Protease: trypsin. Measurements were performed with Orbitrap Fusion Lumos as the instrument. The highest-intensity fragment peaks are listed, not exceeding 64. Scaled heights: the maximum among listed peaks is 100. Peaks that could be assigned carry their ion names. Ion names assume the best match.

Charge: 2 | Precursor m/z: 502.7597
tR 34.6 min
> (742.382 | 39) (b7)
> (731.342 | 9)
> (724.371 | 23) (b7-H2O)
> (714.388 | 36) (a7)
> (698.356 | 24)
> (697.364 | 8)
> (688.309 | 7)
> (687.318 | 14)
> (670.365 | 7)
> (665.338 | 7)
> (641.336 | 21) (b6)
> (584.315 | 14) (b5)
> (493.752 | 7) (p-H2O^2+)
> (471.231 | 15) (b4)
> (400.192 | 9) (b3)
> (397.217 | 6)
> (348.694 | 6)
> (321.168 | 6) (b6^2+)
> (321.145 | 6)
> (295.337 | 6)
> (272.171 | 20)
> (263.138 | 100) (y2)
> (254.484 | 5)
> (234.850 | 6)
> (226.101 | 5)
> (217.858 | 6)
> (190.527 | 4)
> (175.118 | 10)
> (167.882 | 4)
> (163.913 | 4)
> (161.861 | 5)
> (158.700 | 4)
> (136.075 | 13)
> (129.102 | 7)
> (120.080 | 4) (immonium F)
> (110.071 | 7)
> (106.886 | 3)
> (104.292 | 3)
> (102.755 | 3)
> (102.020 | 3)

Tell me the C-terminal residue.
Phenylalanine, i.e. F.

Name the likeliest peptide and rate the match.
RQDALGTPF
Assignment confidence: 99%